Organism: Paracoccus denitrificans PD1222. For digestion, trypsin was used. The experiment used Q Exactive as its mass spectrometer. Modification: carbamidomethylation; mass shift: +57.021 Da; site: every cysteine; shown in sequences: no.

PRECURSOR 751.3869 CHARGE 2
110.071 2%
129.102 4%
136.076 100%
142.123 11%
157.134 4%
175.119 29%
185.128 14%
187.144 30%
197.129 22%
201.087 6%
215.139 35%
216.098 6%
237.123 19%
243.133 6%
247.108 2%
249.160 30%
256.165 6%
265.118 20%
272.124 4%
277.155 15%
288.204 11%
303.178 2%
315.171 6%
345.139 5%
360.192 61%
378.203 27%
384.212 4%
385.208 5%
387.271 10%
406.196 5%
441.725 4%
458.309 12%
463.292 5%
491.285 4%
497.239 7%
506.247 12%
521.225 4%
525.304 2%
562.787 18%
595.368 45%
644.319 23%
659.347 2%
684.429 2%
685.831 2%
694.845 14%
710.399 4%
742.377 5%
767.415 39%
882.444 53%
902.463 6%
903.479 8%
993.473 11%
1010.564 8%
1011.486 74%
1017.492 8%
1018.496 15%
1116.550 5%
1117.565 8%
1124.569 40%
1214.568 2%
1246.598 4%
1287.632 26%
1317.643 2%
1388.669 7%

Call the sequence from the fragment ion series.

A precursor at m/z 751.3869 with charge 2+ means a neutral mass of 1500.759 Da.

y ladder (C-terminus first), start = water + proton (19.018):
y1 175.119: +156.101 = R
y2 288.204: +113.085 = L/I
y3 387.271: +99.067 = V
y4 458.309: +71.038 = A
y5 595.368: +137.059 = H
y6 710.399: +115.031 = D
y7 767.415: +57.016 = G
y8 882.444: +115.029 = D
y9 1011.486: +129.042 = E
y10 1124.569: +113.083 = L/I
y11 1287.632: +163.063 = Y
y12 1388.669: +101.037 = T
From the last y ion to the whole peptide (MH+): 113.10 = L/I

Stepping through the b ions from the N-terminus, beginning from a proton (1.007):
b2 215.139: +214.132 = a gap that may be L/I + T (this step gives no order)
b3 378.203: +163.064 = Y
b4 491.285: +113.082 = L/I
b(n) 1214.568: +723.283 = a gap, left open
From the last b ion up to MH+ less water: 269.19 = a gap that may be L/I + R (this step gives no order)

The spectrum matches ITYLEDGDHAVIR, whose calculated mass is 1500.757 Da. The steps do not tell L from I, so the letters chosen there are not shown by the ladders.

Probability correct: 99%
Identified fragments: imm H 110.071, imm Y 136.076, y1 175.119, a2 187.144, b2-H2O 197.129, b2 215.139, int. TY-CO 237.123, int. LE 243.133, int. TY-H2O 247.108, int. YL-CO 249.160, int. TY 265.118, int. YL 277.155, y2 288.204, b3-H2O 360.192, b3 378.203, y7^2 384.212, y3 387.271, int. YLE 406.196, y8^2 441.725, y4 458.309, a4 463.292, b4 491.285, y9-H2O^2 497.239, y9^2 506.247, int. YLED 521.225, y10^2 562.787, y5 595.368, y11^2 644.319, y12^2 694.845, y6 710.399, precursor-H2O^2 742.377, y7 767.415, y8 882.444, y9-H2O 993.473, y9 1011.486, y10 1124.569, b11 1214.568, y11 1287.632, y12 1388.669